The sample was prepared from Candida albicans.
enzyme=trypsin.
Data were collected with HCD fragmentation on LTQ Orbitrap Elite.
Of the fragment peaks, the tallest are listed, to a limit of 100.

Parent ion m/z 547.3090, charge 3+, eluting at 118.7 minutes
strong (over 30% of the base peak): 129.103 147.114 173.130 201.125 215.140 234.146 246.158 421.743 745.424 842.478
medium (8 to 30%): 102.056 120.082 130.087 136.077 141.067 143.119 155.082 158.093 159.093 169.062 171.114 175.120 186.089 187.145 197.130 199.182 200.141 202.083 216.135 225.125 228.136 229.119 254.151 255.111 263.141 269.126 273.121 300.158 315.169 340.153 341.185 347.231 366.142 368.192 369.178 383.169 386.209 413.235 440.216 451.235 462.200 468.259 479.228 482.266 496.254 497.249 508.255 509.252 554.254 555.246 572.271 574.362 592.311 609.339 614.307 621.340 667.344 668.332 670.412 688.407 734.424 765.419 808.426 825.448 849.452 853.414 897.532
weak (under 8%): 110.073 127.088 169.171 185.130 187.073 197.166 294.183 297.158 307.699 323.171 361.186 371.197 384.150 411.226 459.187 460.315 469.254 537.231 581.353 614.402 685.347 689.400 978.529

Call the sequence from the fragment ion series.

The neutral mass of the precursor (m/z 547.3090, 3+) is 1638.905 Da.

y-ion series, C-terminus onward, starting at 19.018 (water plus a proton):
y1 147.114: +128.096 = K
y2 234.146: +87.032 = S
y3 347.231: +113.085 = L/I
y4 460.315: +113.084 = L/I
y5 574.362: +114.047 = N
y6 688.407: +114.045 = N
y7 745.424: +57.017 = G
y8 842.478: +97.054 = P
Gap from the last y ion to MH+: 797.43 = an unassigned stretch

b ladder as read from the N-terminus, with a proton (1.007) as the base:
b2 186.089: +185.082 = maybe A + N, or G + Q; order not shown
b3 273.121: +87.032 = S
b4 386.209: +113.088 = L/I

The complement of y 842.478 lies 412.23 from b 386.209: an unassigned stretch

The steps fix [gap 185.082]SL[gap 412.23]PGNNLLSK, where a mass stands for residues that they leave open. L is written for L/I.

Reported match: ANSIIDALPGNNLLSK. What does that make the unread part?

- AN: calculated 185.080, observed 185.082
- IDAL: calculated 412.232, observed 412.23
The whole peptide comes to 1638.894 Da, against 1638.905 measured.

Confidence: almost certain, 99%
Interpreted peaks: y(1)-18 = 129.103; y(1)-17 = 130.087; y(1) = 147.114; a(2) = 158.093; b(2)-17 = 169.062; b(2) = 186.089; y(2)-18 = 216.135; y(2) = 234.146; b(3)-18 = 255.111; PGN internal = 269.126; b(3) = 273.121; NSI-18 internal = 297.158; IDA internal = 300.158; NSI internal = 315.169; y(3) = 347.231; b(4)-18 = 368.192; b(4)-17 = 369.178; PGNN internal = 383.169; b(4) = 386.209; y(8)(2+) = 421.743; y(4) = 460.315; b(5)-17 = 482.266; PGNNL internal = 496.254; y(5) = 574.362; PGNNLL internal = 609.339; b(7)-18 = 667.344; b(7)-17 = 668.332; y(6) = 688.407; y(7) = 745.424; y(8)-17 = 825.448; y(8) = 842.478